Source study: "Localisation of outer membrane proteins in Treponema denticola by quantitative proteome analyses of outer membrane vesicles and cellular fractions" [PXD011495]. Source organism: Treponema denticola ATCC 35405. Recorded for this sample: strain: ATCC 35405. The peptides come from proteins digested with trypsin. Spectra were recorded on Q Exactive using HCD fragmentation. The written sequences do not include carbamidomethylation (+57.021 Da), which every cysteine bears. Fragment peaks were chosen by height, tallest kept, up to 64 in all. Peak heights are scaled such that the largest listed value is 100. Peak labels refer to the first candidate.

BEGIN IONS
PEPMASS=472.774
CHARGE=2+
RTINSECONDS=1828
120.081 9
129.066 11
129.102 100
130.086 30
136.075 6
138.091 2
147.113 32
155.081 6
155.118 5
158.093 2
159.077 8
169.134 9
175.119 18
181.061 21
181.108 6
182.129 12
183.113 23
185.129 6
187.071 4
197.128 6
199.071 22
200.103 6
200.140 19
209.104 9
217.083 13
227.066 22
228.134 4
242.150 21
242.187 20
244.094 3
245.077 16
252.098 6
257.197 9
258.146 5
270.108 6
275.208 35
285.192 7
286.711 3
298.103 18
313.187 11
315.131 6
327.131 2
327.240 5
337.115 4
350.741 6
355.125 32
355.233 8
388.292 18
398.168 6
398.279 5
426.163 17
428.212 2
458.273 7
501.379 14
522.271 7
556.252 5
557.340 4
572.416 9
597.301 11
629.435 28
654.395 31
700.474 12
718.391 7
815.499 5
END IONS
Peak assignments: 147.11: y1; 275.21: y2; 388.29: y3; 501.38: y4; 572.42: y5; 286.71: y5 2+; 629.44: y6; 700.47: y7; 350.74: y7 2+; 815.50: y8; 245.08: b2; 129.10: y1-H2O; 130.09: y1-NH3; 257.20: y2-H2O; 227.07: b2-H2O; 298.10: b3-H2O; 355.13: b4-H2O; 426.16: b5-H2O; 217.08: a2; 200.10: internal AGA; 242.15: internal GAL; 244.09: internal DAG; 313.19: internal AGAL; 315.13: internal DAGA; 355.23: internal GALL
Proposed peptides: {"EDAGALLKK": "secure"}
Matched intensity: 58%
Bond coverage: 8 of 8
Protein match: Small ribosomal subunit protein uS3 (rpsC, Q73PM6)
Position in protein: 216-224